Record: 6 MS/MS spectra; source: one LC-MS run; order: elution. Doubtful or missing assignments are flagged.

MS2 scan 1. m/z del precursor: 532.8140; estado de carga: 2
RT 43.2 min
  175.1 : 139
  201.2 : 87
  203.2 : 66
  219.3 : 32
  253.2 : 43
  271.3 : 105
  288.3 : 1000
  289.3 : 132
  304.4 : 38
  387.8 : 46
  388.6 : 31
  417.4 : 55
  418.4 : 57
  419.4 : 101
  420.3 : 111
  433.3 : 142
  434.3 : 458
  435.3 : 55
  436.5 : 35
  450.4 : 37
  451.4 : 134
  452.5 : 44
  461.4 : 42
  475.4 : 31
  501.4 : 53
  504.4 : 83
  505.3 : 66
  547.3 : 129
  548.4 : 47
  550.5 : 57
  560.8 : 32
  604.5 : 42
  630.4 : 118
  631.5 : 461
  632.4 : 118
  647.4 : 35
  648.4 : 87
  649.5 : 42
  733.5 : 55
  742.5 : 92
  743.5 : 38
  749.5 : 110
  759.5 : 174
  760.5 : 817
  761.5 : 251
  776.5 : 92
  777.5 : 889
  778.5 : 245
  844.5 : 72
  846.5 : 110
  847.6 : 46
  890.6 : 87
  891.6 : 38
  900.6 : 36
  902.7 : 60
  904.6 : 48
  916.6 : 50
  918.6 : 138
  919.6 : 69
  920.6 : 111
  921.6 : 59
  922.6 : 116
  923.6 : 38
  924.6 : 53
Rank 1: none found
Measured neutral mass: 1063.613 Da

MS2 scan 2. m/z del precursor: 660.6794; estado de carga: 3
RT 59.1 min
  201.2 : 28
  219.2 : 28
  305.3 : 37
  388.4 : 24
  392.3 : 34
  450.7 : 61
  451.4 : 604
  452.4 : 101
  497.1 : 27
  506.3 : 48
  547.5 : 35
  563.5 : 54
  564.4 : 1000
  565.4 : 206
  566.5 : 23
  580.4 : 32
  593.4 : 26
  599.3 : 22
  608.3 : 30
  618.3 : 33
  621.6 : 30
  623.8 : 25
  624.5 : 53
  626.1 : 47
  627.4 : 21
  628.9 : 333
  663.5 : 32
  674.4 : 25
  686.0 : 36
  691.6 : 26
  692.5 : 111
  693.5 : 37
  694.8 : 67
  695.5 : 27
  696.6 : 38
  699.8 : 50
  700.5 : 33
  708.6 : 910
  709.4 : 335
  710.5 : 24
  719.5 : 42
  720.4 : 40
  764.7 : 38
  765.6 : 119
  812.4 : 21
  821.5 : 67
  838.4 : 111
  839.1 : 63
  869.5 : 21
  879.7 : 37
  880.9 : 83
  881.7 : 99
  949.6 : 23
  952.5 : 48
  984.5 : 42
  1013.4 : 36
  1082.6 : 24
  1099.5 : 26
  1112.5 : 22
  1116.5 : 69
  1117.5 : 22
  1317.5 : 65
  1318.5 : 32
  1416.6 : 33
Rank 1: no peptide assigned
Measured neutral mass: 1979.016 Da

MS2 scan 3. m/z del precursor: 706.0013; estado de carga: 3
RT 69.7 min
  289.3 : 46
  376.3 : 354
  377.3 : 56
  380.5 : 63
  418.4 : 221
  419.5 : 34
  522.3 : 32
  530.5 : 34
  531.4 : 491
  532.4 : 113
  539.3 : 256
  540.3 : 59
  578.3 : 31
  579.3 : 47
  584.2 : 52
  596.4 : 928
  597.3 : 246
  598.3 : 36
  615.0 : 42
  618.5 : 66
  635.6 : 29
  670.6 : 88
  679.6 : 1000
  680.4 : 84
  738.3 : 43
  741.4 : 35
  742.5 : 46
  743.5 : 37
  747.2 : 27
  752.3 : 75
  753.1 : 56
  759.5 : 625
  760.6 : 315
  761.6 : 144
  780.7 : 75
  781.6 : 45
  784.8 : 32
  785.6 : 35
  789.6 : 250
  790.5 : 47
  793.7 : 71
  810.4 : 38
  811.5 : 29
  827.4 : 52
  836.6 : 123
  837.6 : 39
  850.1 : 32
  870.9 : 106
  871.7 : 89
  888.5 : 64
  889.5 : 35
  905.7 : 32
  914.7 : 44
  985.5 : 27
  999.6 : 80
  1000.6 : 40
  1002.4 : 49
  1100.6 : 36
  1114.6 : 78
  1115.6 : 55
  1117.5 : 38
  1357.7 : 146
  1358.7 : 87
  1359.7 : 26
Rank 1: unidentified
Measured neutral mass: 2114.982 Da

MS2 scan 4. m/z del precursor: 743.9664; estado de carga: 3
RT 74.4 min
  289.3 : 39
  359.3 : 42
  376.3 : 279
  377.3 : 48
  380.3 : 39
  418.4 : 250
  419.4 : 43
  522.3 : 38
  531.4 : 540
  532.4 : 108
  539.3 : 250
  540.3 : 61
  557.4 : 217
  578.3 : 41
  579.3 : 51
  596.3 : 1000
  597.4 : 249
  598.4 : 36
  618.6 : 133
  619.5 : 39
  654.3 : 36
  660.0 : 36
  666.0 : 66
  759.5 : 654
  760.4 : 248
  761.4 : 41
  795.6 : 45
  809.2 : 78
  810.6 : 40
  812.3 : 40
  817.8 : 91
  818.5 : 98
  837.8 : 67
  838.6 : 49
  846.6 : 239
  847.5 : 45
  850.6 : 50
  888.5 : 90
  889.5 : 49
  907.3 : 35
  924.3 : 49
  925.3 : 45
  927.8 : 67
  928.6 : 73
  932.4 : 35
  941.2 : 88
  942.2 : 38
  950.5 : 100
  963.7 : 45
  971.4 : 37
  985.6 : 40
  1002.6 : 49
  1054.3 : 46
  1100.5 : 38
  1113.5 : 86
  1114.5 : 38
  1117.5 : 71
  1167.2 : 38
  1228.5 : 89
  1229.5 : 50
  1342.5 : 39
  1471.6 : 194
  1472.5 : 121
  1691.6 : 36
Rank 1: not identified
Measured neutral mass: 2228.877 Da

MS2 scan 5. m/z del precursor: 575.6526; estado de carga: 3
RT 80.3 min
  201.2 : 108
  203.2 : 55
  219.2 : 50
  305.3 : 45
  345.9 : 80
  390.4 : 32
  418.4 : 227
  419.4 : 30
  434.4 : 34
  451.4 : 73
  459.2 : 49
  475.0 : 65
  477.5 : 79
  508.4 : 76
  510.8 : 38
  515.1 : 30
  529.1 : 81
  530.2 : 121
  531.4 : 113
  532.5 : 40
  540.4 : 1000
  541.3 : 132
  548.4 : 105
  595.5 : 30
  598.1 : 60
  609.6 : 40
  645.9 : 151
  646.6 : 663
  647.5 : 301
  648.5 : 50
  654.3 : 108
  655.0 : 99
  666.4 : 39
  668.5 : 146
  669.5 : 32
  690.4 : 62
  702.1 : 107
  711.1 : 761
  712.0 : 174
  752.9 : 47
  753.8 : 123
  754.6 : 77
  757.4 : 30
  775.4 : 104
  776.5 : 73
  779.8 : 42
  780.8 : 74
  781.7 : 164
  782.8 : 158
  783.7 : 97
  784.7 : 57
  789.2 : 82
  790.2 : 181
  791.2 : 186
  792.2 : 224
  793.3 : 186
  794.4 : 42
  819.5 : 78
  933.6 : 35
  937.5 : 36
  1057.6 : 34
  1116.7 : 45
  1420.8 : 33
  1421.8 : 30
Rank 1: [iTRAQ8plex]-LSMASRMLINER - 0.80; alternatively something else - 0.20
Measured neutral mass: 1723.936 Da
Fragment assignments: 711.1 b10^2 | 418.4 b1 or y3 | 654.3 y11^2 or b9^2 | 775.4 y6 | 477.5 a2 | 598.1 b8^2 | 933.6 b6-NH3 | 390.4 a1 | 757.4 y6-H2O

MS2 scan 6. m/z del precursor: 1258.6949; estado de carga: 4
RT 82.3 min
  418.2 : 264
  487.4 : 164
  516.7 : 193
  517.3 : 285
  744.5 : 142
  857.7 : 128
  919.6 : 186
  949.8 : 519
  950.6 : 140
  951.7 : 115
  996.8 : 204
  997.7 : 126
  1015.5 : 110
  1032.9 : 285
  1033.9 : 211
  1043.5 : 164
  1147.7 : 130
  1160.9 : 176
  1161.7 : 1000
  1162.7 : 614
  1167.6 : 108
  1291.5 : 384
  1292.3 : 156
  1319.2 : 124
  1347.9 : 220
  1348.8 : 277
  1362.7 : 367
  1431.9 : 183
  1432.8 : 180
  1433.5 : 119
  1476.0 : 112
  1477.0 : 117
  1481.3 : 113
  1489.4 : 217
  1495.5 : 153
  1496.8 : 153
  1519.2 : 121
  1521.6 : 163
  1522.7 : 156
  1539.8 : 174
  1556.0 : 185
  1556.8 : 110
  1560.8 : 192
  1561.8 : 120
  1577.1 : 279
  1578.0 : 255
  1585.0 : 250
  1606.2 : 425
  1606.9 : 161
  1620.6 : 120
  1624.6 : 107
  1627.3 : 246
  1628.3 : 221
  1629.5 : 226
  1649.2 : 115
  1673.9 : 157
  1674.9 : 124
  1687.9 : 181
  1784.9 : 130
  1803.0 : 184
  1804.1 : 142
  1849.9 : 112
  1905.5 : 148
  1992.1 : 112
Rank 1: [iTRAQ8plex]-IVK[iTRAQ8plex]PNGEK[iTRAQ8plex]PDEFESGISQALLELEM[Oxidation]NSDLK[iTRAQ8plex]AQLR - 0.90
Molecular formula: C193[13C]28H368N56[15N]4O69S; Cleavages seen: 13 of 33; Measured neutral mass: 5030.750 Da
Fragment assignments: 949.8 b3 | 1291.5 y29^3 | 1032.9 y6 | 517.3 b2 | 1348.8 y9 | 418.2 b1 | 1627.3 y26^2 | 1033.9 y6 iso1 | 919.6 y5 | 1160.9 b5 | 1539.8 b31^3 | 487.4 y4 | 1521.6 y24^2 | 1606.9 y11-H2O | 950.6 b3 iso1 | 1147.7 y7 | 1319.2 y21^2

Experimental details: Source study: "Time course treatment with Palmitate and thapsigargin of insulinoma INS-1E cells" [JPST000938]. The biological material was derived from Rattus rattus. Sample conditions: material: INS-1E insulinoma cells; strain: INS-1E. Proteolysis was carried out with trypsin. Tandem mass spectra were obtained on LTQ Orbitrap Velos by means of CID fragmentation. The fragment scans are low resolution (about ±0.5 m/z).